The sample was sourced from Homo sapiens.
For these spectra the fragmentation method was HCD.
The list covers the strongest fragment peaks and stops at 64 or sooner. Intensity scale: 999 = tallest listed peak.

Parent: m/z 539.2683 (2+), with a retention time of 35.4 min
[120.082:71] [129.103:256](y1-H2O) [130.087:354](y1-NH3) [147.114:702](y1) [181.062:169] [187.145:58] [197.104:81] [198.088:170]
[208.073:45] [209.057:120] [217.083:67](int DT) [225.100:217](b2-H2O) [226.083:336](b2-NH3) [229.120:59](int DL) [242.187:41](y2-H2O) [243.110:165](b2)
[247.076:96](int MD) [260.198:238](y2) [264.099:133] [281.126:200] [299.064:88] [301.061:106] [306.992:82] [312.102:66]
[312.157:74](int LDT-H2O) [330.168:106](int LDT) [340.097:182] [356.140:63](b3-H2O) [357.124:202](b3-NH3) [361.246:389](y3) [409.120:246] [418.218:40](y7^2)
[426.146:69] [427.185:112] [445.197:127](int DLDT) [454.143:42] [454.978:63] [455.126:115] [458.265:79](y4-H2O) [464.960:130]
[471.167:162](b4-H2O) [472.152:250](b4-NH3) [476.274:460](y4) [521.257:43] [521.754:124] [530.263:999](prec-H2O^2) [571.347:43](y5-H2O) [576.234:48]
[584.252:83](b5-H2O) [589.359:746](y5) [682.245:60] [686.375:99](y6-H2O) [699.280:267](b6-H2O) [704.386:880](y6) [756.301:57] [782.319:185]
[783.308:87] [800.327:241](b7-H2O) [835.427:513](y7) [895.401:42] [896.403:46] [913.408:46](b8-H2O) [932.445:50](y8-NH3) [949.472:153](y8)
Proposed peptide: QNMDLDTIK
Probability correct: 99%
Mass error: +4.5 ppm; Matched intensity: 74%; Backbone bonds with an ion: 8 of 8; Protein match: Complexin-4 (CPLX4, Q7Z7G2); Residues: 131-139; Species: Homo sapiens